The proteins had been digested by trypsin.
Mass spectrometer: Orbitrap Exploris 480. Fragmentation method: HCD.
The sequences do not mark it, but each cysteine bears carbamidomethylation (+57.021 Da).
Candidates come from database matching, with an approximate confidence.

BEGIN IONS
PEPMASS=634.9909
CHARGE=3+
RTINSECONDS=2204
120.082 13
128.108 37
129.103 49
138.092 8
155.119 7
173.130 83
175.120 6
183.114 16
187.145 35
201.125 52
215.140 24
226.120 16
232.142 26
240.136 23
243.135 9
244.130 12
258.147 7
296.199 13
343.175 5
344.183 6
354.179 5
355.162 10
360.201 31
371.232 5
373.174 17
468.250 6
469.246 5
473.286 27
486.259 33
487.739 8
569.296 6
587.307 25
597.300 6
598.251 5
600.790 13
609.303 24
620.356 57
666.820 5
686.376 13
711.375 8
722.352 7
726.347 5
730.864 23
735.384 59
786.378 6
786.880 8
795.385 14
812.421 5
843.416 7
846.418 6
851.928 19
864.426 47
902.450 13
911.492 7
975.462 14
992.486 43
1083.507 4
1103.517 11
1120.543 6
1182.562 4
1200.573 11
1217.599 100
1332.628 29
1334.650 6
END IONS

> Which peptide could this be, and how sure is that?
- VTLEKDPQQEDFLQGR: 0.99

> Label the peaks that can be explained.
175.12  y1
232.14  y2
360.20  y3
473.29  y4
620.36  y5
735.38  y6
864.43  y7
992.49  y8
1120.54  y9
1217.60  y10
609.30  y10(2+)
1332.63  y11
666.82  y11(2+)
730.86  y12(2+)
795.39  y13(2+)
851.93  y14(2+)
902.45  y15(2+)
201.13  b2
686.38  b6
911.49  b8
343.18  y3-17
846.42  y7-18
975.46  y8-17
487.74  y8-18(2+)
1103.52  y9-17
1200.57  y10-17
600.79  y10-17(2+)
722.35  y12-17(2+)
786.38  y13-18(2+)
786.88  y13-17(2+)
843.42  y14-17(2+)
183.11  b2-18
296.20  b3-18
173.13  a2
187.15  int. TL-28
215.14  int. TL
226.12  int. PQ
240.14  int. EK-18
243.14  int. LE
244.13  int. KD
258.15  int. EK
344.18  int. TLE
354.18  int. PQQ
355.16  int. EKD-18
371.23  int. LEK
373.17  int. EKD
469.25  int. KDPQ
486.26  int. LEKD
598.25  int. PQQED
120.08  imm. F

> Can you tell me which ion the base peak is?
Ion: y10. m/z: 1217.599. Corresponds to the last 10 residues (PQQEDFLQGR), charge 1+.

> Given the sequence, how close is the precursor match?
The error is +1.3 ppm relative to the theoretical m/z of 634.9900.

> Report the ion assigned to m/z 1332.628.
m/z 1332.628 is due to y11, that is, the last 11 residues (DPQQEDFLQGR), charge 1+.

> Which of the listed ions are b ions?
b2, b6 and b8.